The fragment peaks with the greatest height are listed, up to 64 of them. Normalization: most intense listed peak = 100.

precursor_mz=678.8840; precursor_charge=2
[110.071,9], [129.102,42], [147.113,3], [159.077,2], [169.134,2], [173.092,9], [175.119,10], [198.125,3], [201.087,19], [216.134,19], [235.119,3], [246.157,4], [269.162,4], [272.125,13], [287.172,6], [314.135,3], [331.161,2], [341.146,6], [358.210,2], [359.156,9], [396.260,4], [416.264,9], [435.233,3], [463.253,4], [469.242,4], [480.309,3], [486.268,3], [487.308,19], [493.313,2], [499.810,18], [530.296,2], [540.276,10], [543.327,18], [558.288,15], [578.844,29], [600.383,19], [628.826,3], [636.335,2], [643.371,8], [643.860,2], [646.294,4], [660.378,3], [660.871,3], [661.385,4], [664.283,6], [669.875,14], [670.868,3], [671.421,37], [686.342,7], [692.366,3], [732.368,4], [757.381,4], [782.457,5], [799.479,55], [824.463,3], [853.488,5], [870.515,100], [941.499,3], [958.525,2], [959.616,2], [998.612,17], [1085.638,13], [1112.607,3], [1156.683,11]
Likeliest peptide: AEASKAQAIAGIAR [0.99]
Chemical formula: C57H101N19O19
Theoretical neutral mass: 1355.7521 Da
Mass error: +1.0 ppm
Backbone bonds with an ion: 11 of 13
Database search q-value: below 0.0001
Protein match: Efflux transporter, RND family, MFP subunit (Amuc_0102, B2ULQ3)
Location: 109-122
Species: Akkermansia muciniphila
Observed mass: 1355.753 Da
Ions assigned: 159.077 int. AS, 173.092 a2, 175.119 y1, 198.125 int. SK-H2O, 201.087 b2, 216.134 int. SK, 246.157 y2, 269.162 int. ASK-H2O, 272.125 b3, 287.172 int. ASK, 331.161 a4, 341.146 b4-H2O, 358.210 int. ASKA, 359.156 b4, 416.264 y4, 469.242 b5-H2O, 499.810 y10++, 530.296 a6, 540.276 b6-H2O, 543.327 y11++, 558.288 b6, 578.844 y12++, 600.383 y6, 643.371 y13++, 669.875 parent-H2O++, 671.421 y7, 686.342 b7, 757.381 b8, 782.457 y8-NH3, 799.479 y8, 853.488 y9-NH3, 870.515 y9, 941.499 b10, 998.612 y10, 1085.638 y11, 1156.683 y12

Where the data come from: The sample material stems from Akkermansia muciniphila ATCC BAA-835. The sample: strain: MucT (ATCC BAA-835); material: cells; medium: basal medium; treatment: vehicle control; time: 21 h. Digestion: trypsin. Instrument and fragmentation method: Orbitrap Exploris 480, HCD.